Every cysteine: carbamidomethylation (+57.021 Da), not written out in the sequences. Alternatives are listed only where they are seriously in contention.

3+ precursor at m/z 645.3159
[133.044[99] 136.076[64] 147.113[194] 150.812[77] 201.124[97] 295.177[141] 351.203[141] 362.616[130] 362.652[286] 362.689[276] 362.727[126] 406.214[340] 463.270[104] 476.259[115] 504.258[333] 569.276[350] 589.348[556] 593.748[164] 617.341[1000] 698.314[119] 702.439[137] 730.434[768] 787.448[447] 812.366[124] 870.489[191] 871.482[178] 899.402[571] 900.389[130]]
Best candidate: FREAIIGTM(ox)SNEYCVK
Estimated confidence: 99%
Next best: none close
Mods: oxidation on M9 | Chemical formula: C83H132N22O27S2 | Theoretical neutral mass: 1932.9074 Da | Error: +9.6 ppm | Intensity explained: 76% | Bonds covered: 10 of 15 | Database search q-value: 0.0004 | Protein: PH domain-containing protein DDB_G0275795 (DDB_G0275795, Q1ZXL0) | Residues: 730-745 | Species: Dictyostelium discoideum | Observed mass: 1932.926 Da
Labelled peaks:
147.113,y1
406.214,y3
569.276,y4
698.314,y5
812.366,y6
899.402,y7
504.258,b4
617.341,b5
730.434,b6
787.448,b7
593.748,y10-H2O²⁺
870.489,b8-H2O
871.482,b8-NH3
589.348,a5
133.044,imm(C(cam))
136.076,imm(Y)

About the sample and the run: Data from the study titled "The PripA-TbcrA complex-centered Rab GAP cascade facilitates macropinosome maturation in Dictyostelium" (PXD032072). Sample from Dictyostelium discoideum. Digest: trypsin. Fragmentation: HCD; instrument: Q Exactive.